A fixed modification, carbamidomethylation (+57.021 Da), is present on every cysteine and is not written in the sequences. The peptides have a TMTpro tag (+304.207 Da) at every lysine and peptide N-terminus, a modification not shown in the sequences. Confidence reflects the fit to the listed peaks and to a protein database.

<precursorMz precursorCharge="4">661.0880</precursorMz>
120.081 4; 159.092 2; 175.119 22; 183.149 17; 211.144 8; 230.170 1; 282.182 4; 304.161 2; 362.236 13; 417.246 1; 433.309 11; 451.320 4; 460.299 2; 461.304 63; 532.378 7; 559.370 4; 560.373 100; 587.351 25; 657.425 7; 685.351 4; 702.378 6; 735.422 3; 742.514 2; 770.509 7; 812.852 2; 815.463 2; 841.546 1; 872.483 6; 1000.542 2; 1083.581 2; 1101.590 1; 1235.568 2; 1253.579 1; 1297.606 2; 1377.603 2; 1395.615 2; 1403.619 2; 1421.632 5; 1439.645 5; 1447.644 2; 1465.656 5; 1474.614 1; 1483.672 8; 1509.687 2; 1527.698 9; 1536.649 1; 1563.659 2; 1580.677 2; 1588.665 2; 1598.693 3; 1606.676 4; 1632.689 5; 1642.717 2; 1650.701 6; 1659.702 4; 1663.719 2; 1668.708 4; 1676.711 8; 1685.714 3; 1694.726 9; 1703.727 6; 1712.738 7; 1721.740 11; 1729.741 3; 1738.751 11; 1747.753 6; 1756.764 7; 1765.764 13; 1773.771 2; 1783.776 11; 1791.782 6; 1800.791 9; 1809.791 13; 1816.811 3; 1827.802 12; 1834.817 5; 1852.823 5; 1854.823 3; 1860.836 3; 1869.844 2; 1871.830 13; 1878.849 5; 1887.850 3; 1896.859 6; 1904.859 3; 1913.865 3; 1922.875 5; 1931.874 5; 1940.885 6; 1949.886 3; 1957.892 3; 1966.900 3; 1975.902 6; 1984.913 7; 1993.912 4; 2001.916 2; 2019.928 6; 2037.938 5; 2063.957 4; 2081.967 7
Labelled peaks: 175.119 y1 +R | 304.161 y2 +E | 417.246 y3 +L | 587.351 y5 +GL | 702.378 y6 +D | 815.463 y7 +L | 872.483 y8 +G | 1000.542 y9 +Q | 1101.590 y10 +T | 1527.698 y14 | 1642.717 y15 +D | 1800.791 y17 +GT | 1871.830 y18 +A | 1984.913 y19 +L | 2081.967 y20 +P | 362.236 b1 +G | 461.304 b2 +V | 560.373 b3 +V | 657.425 b4 +P | 770.509 b5 +L | 841.546 b6 +A | 685.351 y6-NH3 | 1083.581 y10-H2O | 1509.687 y14-H2O | 812.852 y15-H2O++ | 1783.776 y17-NH3 | 1966.900 y19-H2O | 2063.957 y20-H2O | 433.309 a2 | 532.378 a3 | 742.514 a5 | 183.149 int(PL-CO) | 211.144 int(PL) | 282.182 int(PLA)
Candidate sequences:
  GVVPLAGTDGETTTQGLDGLLER + a calcium ion in place of two protons (+37.947 Da) (site open), 90%
Measured neutral mass: 2640.323 Da

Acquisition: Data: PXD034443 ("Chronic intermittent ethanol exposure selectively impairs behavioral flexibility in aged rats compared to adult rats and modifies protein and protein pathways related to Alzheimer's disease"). The origin of the sample is Rattus norvegicus. The proteins underwent trypsin digestion. The instrument in this experiment was Q Exactive HF.